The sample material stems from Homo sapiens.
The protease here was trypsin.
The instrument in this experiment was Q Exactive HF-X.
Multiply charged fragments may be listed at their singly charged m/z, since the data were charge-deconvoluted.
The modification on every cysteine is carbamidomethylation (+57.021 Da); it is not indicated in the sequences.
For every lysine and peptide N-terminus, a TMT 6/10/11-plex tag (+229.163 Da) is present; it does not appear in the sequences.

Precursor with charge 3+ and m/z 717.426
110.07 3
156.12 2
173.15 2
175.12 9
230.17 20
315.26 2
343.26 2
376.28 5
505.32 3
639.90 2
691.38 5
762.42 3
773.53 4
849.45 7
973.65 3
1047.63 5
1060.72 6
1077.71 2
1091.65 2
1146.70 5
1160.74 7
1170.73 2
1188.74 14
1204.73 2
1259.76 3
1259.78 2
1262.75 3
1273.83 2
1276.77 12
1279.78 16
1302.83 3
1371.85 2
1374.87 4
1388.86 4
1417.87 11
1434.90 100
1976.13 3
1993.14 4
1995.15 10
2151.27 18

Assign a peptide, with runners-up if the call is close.
SVKLSSQISAGEEK (firm, 99%)

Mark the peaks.
230.17 tag ion; 1188.74 b7; 849.45 y6; 1160.74 a7; 376.28 y1; 691.38 y4; 1388.86 b9; 773.53 b3; 762.42 y5; 973.65 b5; 505.32 y2; 1170.73 b7-H2O

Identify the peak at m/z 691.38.
The m/z 691.38 peak is y4, meaning the last 4 residues (GEEK), charge 1+.